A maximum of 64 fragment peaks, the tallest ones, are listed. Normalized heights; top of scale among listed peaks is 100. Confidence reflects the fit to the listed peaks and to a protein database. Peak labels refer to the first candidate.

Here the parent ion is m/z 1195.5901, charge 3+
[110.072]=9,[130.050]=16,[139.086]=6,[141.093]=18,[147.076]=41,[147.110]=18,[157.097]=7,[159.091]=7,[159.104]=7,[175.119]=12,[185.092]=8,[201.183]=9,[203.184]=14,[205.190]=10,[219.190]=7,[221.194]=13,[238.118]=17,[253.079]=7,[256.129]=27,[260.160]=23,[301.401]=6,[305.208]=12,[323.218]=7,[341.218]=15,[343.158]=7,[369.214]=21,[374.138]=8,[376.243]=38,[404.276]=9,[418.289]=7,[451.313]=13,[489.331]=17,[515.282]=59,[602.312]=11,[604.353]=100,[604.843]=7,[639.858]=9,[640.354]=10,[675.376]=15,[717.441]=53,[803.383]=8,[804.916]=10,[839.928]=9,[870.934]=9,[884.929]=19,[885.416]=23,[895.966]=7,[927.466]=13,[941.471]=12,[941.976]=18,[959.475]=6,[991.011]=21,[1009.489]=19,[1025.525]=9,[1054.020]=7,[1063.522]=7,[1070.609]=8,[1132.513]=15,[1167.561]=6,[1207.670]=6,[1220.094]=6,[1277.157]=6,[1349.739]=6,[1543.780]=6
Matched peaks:
ion	m/z
y1	147.076
y2	260.160
y5	515.282
y6	602.312
y9	803.383
b1	376.243
b2	489.331
b3	604.353
b4	717.441
b8	1070.609
b9	1207.670
b10(2+)	639.858
b11	1349.739
b11(2+)	675.376
b14(2+)	804.916
b15(2+)	884.929
b16(2+)	941.471
b17(2+)	991.011
b22(2+)	1220.094
y1-NH3	130.050
b18-H2O(2+)	1025.525
b19-H2O(2+)	1054.020
int SP-CO	157.097
int SP	185.092
int PSA-H2O	238.118
int PSA	256.129
int SPSA	343.158
int PSAL	369.214
Imm-H	110.072
Imm-W	159.091
b16(2+) isotope	941.976
Best candidate: [iTRAQ8plex]-AIDIPAQGHAASGDC[Carbamidomethyl]IVSGWGALTEGGSSPSALQ
Confidence: 99%
Theoretical neutral mass: 3583.7520 Da
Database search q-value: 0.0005
Measured neutral mass: 3583.748 Da
Specificity: one end was not made by the enzyme

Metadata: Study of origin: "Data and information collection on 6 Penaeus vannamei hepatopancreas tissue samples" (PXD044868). Sample origin: Penaeus vannamei. Recorded for this sample: material: hepatopancreas; treatment: white spot syndrome virus infection; time: 12 h post infection. Digestion enzyme: trypsin. These spectra were measured on Q Exactive HF.